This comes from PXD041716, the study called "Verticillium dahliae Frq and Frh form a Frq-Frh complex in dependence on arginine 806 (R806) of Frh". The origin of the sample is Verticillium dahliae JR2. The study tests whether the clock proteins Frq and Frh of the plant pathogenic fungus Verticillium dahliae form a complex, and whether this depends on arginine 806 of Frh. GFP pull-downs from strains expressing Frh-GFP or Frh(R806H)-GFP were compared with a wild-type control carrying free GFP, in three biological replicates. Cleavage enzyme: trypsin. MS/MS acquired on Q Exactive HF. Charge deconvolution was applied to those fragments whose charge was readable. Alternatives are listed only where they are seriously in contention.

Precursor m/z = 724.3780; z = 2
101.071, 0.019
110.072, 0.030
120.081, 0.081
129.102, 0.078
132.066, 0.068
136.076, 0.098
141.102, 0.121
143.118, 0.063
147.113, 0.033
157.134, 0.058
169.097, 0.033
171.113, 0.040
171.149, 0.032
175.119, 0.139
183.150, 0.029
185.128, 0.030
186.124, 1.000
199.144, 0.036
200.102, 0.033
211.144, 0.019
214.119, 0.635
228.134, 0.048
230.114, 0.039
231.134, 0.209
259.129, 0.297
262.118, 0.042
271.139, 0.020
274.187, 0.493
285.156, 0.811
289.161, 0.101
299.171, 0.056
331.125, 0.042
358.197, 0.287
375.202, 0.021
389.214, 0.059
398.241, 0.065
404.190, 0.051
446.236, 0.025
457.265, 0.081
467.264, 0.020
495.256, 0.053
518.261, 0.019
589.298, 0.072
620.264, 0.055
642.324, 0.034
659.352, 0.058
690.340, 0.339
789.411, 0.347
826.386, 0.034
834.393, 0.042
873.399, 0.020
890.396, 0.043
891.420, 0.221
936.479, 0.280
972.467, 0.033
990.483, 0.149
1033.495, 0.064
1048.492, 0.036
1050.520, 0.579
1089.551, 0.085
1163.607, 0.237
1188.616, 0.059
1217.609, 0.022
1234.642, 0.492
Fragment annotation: 175.119 y1 +R, 274.187 y2 +V, 389.214 y3 +D, 518.261 y4 +E, 589.298 y5 +A, 690.340 y6 +T, 789.411 y7 +V, 936.479 y8 +F, 1050.520 y9 +N, 1163.607 y10 +I, 1234.642 y11 +A, 214.119 b2 +[Carbamidomethyl]-GV, 285.156 b3 +A, 398.241 b4 +I, 659.352 b6 +NF, 1033.495 y9-NH3, 1217.609 y11-NH3, 495.256 b5-NH3, 642.324 b6-NH3, 186.124 a2, 143.118 internal VA-CO, 157.134 internal AI-CO, 171.113 internal VA, 185.128 internal AI, 228.134 internal IN, 262.118 internal NF, 299.171 internal AIN, 375.202 internal INF, 120.081 immonium F
Suggested sequence: [Carbamidomethyl]-GVAINFVTAEDVR, 55%